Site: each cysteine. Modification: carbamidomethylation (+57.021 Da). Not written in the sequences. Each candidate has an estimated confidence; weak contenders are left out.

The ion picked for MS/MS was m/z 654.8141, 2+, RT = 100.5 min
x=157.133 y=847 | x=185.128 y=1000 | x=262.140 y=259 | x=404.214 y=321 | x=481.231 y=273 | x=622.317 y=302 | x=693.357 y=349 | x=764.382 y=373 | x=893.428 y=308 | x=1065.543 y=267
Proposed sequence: ALACEAAAFAADK (confidence 99%)
Modifications: only the fixed ones
Chemical formula: C56H89N15O19S
Monoisotopic mass: 1307.6180 Da
Error: -3.3 ppm
Explained intensity: 87%
Cleavages seen: 7 of 12
Source protein: PmbA protein (pmbA, Q9HVU9)
Position in protein: 140-152
Residues whose order the peaks leave open: A1-L2, A3-C4, A8-F9, D12-K13
Marked peaks:
262.14	y2
404.21	y4
622.32	y6
693.36	y7
764.38	y8
893.43	y9
185.13	b2
157.13	a2

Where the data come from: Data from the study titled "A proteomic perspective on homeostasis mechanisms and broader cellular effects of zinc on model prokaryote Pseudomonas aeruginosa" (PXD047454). The biological source of the sample is Pseudomonas aeruginosa PAO1. The proteins were cleaved with trypsin. MS/MS acquired on Q Exactive.